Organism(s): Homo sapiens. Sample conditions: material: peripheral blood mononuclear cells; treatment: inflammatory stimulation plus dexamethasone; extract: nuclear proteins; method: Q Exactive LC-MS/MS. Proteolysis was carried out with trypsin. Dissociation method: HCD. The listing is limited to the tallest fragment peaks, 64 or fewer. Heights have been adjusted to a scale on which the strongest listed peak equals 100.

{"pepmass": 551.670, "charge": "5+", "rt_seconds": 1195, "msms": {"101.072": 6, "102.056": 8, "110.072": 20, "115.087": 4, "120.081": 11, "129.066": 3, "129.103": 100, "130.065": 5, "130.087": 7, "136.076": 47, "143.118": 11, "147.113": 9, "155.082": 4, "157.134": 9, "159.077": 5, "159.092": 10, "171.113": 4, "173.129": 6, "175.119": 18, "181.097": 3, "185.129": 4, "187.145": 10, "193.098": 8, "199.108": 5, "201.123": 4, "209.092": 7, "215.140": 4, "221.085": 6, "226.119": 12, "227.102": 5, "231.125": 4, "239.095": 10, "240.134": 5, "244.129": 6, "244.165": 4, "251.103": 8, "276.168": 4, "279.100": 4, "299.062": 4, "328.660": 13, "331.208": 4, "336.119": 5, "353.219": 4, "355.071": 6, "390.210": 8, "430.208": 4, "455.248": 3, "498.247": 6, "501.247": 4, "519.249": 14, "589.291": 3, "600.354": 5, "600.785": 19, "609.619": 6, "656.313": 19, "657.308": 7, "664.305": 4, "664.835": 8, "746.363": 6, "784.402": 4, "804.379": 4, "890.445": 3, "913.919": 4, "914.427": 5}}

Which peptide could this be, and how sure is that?
DKWDKAALGYDYKGETEKHESQR
Confidence in the match: firm

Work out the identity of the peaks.
101.072,imm(Q)
102.056,imm(E)
110.072,imm(H)
136.076,imm(Y)
159.092,imm(W)
175.119,y1
226.119,b2-H2O
227.102,b2-NH3
244.129,b2
328.660,y5²⁺
336.119,internal GYD
390.210,y3
430.208,b3
501.247,y4-H2O
519.249,y4
600.785,y10²⁺
609.619,y15³⁺
656.313,y5
664.835,y11²⁺
746.363,y12²⁺
784.402,y6
913.919,y15²⁺
914.427,y15²⁺ isotope

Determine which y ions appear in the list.
y1, y3, y4, y5, y6, y10, y11, y12 and y15.